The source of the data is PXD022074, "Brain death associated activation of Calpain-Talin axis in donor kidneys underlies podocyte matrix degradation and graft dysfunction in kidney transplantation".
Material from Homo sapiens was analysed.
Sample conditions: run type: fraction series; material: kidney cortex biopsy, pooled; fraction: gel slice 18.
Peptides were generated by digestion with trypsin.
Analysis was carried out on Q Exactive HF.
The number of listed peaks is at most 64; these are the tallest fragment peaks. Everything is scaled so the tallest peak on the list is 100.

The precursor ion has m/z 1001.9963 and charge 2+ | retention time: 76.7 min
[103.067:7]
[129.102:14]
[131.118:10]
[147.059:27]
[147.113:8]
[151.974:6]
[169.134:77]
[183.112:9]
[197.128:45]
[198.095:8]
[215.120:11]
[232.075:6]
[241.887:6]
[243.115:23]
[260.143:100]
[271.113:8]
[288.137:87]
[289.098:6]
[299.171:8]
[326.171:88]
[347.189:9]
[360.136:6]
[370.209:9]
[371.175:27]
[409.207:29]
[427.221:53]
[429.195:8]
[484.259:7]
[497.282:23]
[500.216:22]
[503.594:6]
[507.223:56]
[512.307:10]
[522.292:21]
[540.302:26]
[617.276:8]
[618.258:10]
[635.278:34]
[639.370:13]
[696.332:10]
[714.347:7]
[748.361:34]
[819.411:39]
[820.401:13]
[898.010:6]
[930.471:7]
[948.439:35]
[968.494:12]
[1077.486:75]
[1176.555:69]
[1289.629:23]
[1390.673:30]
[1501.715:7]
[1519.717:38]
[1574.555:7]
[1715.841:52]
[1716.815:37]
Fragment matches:
129.102  y1-18
147.113  y1
169.134  internal-PV-28
197.128  internal-PV
232.075  internal-C(cam)A
260.143  a2
288.137  b2
289.098  internal-QC(cam)
326.171  internal-PVE
347.189  y3
371.175  internal-C(pam)PV
429.195  internal-VEEA
484.259  b4
500.216  internal-C(pam)PVE
507.223  y4
540.302  internal-PVETL
617.276  y5-18
618.258  y5-17
635.278  y5
639.370  internal-PVETLV
696.332  b6-18
714.347  b6
748.361  y6
819.411  y7
948.439  y8
1077.486  y9
1176.555  y10
1289.629  y11
1390.673  y12
1501.715  y13-18
1519.717  y13
1715.841  y15
Likeliest peptide: IC(pam)PVETLVEEAIQC(cam)AEK [favoured]
Measured neutral mass: 2001.978 Da